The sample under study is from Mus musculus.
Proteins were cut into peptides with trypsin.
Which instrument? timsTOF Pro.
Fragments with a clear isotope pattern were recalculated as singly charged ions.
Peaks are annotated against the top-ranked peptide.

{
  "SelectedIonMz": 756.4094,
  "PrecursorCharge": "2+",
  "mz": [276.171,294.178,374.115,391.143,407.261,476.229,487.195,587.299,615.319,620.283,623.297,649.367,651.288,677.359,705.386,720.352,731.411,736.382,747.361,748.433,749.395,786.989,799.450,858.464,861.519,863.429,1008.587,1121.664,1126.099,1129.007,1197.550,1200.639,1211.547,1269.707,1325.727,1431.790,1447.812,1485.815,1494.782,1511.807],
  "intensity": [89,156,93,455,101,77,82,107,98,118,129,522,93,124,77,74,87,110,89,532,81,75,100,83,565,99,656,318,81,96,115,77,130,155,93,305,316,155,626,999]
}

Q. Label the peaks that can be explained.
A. y2 +FK (294.18) | y3 +L (407.26) | y5 +NQ (649.37) | y6 +V (748.43) | y7 +L (861.52) | y8 +F (1008.59) | y9 +L (1121.66) | y11 +GM[Oxidation] (1325.73) | b3 +WGM[Oxidation] (391.14) | b5 +LF (651.29) | y2-H2O (276.17) | y6-NH3 (731.41) | b5-CH4SO (587.30) | b7-CH4SO (799.45) | a5 (623.30) | precursor (1511.81)

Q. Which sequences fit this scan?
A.
  WGM[Oxidation]LFLVNQLFK 0.99